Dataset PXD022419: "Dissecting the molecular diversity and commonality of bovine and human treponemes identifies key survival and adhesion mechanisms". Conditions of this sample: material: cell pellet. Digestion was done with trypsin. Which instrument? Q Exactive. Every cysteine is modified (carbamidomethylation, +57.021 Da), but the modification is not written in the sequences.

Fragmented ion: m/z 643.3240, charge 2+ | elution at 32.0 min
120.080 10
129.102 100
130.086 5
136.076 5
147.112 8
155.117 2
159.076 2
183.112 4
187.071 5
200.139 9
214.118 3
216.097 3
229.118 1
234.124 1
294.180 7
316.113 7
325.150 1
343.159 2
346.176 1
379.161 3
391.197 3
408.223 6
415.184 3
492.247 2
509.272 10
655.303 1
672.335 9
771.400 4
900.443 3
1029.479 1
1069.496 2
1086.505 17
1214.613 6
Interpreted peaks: 120.080 [imm(F)]; 129.102 [y1-H2O]; 130.086 [y1-NH3]; 136.076 [imm(Y)]; 147.112 [y1]; 159.076 [int GE-CO]; 183.112 [b2-NH3]; 187.071 [int GE]; 200.139 [b2]; 216.097 [int TN]; 229.118 [int EV]; 294.180 [y2]; 316.113 [int GEE]; 379.161 [int YTN]; 391.197 [y3-NH3]; 408.223 [y3]; 415.184 [int GEEV]; 492.247 [y4-NH3]; 509.272 [y4]; 655.303 [y5-NH3]; 672.335 [y5]; 771.400 [y6]; 900.443 [y7]; 1029.479 [y8]; 1086.505 [y9]; 1214.613 [y10]
Possible peptides:
  AKGEEVYTNFK [99%]
Chemical formula: C58H88N14O19; Calculated mass: 1284.6350 Da; Bonds covered: 10 of 10; Protein match: (R)-2-hydroxyglutaryl-CoA dehydratase subunit alpha (HMPREF9195_01436, A0AA87TGD5); Location: 418-428; Precursor neutral mass: 1284.633 Da